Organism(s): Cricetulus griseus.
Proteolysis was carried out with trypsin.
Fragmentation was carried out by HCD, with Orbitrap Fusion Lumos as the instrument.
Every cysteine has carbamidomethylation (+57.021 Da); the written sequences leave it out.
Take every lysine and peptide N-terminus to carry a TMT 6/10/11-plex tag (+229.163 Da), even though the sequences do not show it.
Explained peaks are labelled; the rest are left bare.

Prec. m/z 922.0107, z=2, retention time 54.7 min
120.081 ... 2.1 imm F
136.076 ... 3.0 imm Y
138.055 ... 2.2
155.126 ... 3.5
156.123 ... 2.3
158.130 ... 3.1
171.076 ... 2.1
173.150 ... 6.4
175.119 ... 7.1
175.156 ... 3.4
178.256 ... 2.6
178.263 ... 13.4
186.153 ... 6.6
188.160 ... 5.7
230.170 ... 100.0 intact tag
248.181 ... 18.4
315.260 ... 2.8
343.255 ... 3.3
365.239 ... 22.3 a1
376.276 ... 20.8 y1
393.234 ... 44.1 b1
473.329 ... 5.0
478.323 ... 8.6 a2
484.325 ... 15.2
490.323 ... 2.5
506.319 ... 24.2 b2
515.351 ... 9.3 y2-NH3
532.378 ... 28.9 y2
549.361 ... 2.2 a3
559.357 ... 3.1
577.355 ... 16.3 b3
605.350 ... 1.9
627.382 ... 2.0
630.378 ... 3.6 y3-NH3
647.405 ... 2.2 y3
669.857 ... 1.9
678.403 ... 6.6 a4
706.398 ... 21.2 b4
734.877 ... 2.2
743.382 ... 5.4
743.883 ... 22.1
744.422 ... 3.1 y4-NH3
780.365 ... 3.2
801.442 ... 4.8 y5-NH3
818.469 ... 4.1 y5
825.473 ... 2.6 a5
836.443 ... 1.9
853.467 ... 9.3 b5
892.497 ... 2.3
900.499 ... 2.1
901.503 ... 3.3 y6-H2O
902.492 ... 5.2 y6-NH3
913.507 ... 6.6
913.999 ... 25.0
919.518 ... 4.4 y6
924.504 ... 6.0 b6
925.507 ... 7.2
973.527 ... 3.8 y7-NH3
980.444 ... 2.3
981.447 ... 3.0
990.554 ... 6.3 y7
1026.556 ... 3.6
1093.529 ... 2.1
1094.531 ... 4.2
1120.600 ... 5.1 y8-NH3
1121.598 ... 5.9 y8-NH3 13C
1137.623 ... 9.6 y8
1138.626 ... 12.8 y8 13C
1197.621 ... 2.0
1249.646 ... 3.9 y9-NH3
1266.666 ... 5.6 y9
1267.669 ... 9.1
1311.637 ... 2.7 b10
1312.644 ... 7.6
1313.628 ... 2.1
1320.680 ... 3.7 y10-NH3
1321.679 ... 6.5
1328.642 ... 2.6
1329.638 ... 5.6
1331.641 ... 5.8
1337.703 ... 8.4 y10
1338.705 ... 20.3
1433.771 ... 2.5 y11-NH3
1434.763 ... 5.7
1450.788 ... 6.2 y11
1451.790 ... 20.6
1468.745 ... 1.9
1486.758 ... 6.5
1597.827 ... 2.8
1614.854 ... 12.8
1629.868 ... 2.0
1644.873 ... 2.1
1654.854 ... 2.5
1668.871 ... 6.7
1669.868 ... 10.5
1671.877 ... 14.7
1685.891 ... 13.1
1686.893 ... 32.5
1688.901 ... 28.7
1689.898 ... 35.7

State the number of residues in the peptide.
Number of residues: 12.

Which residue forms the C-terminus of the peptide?
Lysine (K).

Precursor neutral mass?
1842.007 Da, from (m/z − 1.00728) × 2.

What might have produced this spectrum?
YLAEFATGNDRK
Match confidence: high, 99%

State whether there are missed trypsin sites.
1: after R11.